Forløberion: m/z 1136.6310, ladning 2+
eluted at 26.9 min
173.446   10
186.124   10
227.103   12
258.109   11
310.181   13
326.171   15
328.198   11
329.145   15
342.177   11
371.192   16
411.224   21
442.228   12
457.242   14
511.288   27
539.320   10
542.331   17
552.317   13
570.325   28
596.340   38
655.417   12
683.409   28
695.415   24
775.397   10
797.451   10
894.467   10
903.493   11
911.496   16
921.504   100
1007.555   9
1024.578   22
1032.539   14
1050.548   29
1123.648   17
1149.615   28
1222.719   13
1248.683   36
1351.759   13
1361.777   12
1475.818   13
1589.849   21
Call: KAQELINNIVVEPEVGKTYK [very strong]
Theoretical neutral mass: 2271.2474 Da
Precursor mass error: -0.0 ppm
Intensity explained: 96%
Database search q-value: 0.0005
Taxon: Clostridioides difficile
Stretches of unproven order: K1-Q3, P13-E14, T18-K20
Fragment matches:
186.124 internal-GK
227.103 internal-EP
258.109 internal-QE
326.171 internal-VEP
328.198 b3
329.145 internal-AQE
342.177 internal-INN
371.192 internal-QEL
411.224 y3
442.228 internal-AQEL
457.242 b4
511.288 internal-PEVGK
539.320 y4
542.331 a5
552.317 b5-H2O
570.325 b5
596.340 y5
655.417 a6
683.409 b6
695.415 y6
797.451 b7
894.467 b8-NH3
903.493 y8-H2O
911.496 b8
921.504 y8
1007.555 b9-NH3
1024.578 b9
1032.539 y9-H2O
1050.548 y9
1123.648 b10
1149.615 y10
1222.719 b11
1248.683 y11
1351.759 b12
1361.777 y12
1475.818 y13
1589.849 y14

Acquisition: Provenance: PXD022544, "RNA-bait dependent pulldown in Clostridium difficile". Sample source (organism): Clostridioides difficile 630. Recorded for this sample: strain: 630; material: cell lysate; extract: RNA-bait pull-down eluate (streptavidin beads). Peptides were produced with trypsin as the protease. Fragmentation by HCD; spectra measured on Orbitrap Fusion.